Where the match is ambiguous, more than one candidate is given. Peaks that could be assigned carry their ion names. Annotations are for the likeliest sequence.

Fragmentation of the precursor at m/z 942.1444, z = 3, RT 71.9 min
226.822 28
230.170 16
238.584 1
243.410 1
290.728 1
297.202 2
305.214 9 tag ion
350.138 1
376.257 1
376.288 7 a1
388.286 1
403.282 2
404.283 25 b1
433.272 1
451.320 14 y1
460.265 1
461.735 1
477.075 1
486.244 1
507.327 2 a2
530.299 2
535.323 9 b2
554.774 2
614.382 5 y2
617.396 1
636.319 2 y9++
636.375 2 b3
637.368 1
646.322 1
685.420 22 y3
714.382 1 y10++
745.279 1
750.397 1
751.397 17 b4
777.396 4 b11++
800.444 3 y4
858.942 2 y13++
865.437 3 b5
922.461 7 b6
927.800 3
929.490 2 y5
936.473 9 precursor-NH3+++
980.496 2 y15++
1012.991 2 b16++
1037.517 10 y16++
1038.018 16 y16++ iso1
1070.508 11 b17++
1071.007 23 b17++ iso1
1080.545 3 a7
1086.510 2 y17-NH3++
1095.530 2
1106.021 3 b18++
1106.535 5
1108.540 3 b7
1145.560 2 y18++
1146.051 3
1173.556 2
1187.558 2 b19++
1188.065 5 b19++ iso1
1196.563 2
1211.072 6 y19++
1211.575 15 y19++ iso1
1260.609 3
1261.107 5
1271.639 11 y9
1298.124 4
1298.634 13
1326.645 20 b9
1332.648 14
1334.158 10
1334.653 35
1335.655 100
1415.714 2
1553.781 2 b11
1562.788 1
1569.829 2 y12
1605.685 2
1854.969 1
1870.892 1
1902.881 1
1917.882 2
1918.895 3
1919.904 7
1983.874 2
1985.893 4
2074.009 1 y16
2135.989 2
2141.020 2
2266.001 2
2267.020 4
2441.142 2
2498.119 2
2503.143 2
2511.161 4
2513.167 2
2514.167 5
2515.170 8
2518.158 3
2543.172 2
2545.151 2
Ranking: {"(tmtpro)-VMTDNGWFAARPSGTEDAYK(tmtpro)": "99%"}
Mods: a TMTpro tag on the N-terminus and a TMTpro tag on K20
Theoretical neutral mass: 2823.4147 Da
Intensity explained: 46%
Bond coverage: 16 of 19
Measured neutral mass: 2823.411 Da
Residues whose order the peaks leave open: P12-T15

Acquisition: Peptides were generated by digestion with trypsin. These spectra were measured on Orbitrap Fusion Lumos.